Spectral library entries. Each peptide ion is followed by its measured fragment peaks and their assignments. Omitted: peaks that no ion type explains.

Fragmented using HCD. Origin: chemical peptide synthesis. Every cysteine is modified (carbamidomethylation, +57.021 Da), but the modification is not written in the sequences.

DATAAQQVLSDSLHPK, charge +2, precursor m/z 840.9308
129.102	8	y1-H2O
226.155	9	y2-H2O
244.165	90	y2
270.109	20	b3-H2O
288.119	17	b3
341.145	44	b4-H2O
359.155	27	b4
381.225	21	y3
412.181	18	b5-H2O
430.194	38	b5
540.241	15	b6-H2O
558.252	20	b6
581.337	19	y5
617.330	16	y11-H2O^2
617.823	15	y11-NH3^2
626.340	11	y11^2
661.857	24	y12^2
686.311	24	b7
696.360	23	y6
697.371	24	y13^2
747.897	20	y14^2
767.366	13	b8-H2O
783.402	69	y7
785.379	36	b8
831.916	27	precursor-H2O^2
832.420	46	precursor-NH3^2
880.446	13	b9-H2O
896.481	100	y8
898.455	11	b9
995.554	59	y9
1123.614	59	y10
1234.633	23	y11-NH3
1251.664	50	y11
1322.702	36	y12
1437.693	36	b14
Probability: 99%

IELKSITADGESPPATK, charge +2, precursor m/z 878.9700
129.102	56	y1-H2O
215.138	11	a2
242.186	49	LK internal
243.134	69	b2
248.160	11	y2
266.150	5	PPA internal
356.218	23	b3
367.200	8	PPAT internal
416.250	17	y4
484.314	10	b4
495.291	10	y5-H2O
513.303	100	y5
553.335	11	b5-H2O
571.344	27	b5
600.333	36	y6
656.432	5	a6
666.419	16	b6-H2O
684.430	15	b6
701.364	49	y14^2
748.904	5	y15-H2O^2
757.906	51	y15^2
785.477	7	b7
786.398	36	y8
822.426	10	y16^2
869.967	24	precursor-H2O^2
901.425	25	y9
971.546	11	b9
972.462	34	y10
1073.510	76	y11
1157.604	9	b11
1186.592	32	y12
1244.640	16	b12
1255.608	14	y13-H2O
1273.625	91	y13
1401.713	14	y14
Probability: 99%

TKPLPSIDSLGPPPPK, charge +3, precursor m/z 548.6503
129.102	33	y1-H2O
147.113	6	y1
155.081	6	GP internal
183.149	9	PL-CO internal
211.144	7	PL internal
230.150	19	b2
244.166	8	y2
268.165	19	y5^2
296.676	5	y6^2
341.218	26	y3
413.203	14	PSID internal
438.271	36	y4
440.286	5	b4
461.257	6	b9-H2O^2
535.324	51	y5
592.345	100	y6
593.828	6	y12-H2O^2
602.833	13	y12^2
606.362	7	b6-H2O
623.342	9	PLPSID internal
624.370	13	b6
700.888	9	b14^2
705.431	11	y7
737.453	5	b7
792.462	13	y8
852.480	8	b8
907.488	20	y9
921.503	12	b9-H2O
939.515	18	b9
Probability: 99%